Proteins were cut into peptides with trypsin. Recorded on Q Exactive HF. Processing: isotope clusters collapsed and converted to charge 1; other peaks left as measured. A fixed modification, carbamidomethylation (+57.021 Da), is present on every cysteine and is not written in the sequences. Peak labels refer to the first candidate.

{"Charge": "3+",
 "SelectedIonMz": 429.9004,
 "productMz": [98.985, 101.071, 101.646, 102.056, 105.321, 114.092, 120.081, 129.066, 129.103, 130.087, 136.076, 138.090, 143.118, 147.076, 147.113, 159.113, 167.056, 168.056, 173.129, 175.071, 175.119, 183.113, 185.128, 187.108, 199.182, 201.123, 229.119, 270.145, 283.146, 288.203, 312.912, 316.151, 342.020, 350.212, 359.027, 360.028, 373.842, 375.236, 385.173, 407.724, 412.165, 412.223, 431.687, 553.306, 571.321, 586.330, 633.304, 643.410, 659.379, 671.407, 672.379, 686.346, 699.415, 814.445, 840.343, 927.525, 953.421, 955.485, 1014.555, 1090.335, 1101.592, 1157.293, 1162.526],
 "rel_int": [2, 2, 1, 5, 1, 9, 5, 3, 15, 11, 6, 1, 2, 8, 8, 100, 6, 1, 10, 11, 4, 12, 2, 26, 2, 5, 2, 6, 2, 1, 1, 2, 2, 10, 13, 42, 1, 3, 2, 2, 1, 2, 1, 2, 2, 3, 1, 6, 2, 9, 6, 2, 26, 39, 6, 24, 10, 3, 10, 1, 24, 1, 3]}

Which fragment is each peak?
m/z 147.113: y1
m/z 586.330: y5
m/z 699.415: y6
m/z 350.212: y6 2+
m/z 814.445: y7
m/z 407.724: y7 2+
m/z 927.525: y8
m/z 1014.555: y9
m/z 1101.592: y10
m/z 187.108: b2
m/z 129.103: y1-H2O
m/z 130.087: y1-NH3
m/z 316.151: y3-NH3
m/z 412.223: y4-H2O
m/z 159.113: a2
m/z 147.076: int SS-CO
m/z 173.129: int SL-CO
m/z 175.071: int SS
m/z 183.113: int SL-H2O
m/z 201.123: int SL
m/z 229.119: int LD
m/z 102.056: Imm-E

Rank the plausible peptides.
  SVSSLDLRPGEK, probability 99%

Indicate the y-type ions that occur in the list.
y1, y5, y6, y7, y8, y9 and y10.

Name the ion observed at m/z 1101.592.
Identity of m/z 1101.592: y10 - the last 10 residues (SSLDLRPGEK), charge 1+.

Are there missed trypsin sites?
Zero missed sites.